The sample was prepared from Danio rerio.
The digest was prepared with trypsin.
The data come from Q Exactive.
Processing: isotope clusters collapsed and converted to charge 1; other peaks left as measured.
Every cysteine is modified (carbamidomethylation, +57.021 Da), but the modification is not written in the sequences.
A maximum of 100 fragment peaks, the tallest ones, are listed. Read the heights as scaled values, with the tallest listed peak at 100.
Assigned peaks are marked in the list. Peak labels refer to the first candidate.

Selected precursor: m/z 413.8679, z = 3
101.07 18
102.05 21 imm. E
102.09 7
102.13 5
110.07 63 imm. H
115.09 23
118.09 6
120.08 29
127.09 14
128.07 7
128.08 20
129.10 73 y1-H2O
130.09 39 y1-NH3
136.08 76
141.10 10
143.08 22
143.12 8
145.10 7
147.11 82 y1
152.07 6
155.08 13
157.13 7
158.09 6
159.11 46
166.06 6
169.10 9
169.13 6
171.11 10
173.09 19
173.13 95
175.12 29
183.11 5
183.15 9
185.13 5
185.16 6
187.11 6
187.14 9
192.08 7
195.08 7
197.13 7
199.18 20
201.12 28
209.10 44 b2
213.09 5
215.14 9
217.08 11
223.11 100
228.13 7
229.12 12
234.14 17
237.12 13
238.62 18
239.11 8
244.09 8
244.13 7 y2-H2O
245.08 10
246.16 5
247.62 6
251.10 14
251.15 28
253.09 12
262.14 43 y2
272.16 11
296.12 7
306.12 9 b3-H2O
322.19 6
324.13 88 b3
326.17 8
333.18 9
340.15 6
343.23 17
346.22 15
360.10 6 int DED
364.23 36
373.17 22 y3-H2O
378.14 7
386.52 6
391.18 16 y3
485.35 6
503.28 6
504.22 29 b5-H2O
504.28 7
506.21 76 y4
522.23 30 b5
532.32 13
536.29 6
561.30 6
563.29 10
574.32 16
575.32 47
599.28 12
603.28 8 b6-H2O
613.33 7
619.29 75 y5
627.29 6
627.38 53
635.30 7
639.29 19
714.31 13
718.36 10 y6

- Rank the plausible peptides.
  AHDPTVLDEDK
ID confidence: confident, 99%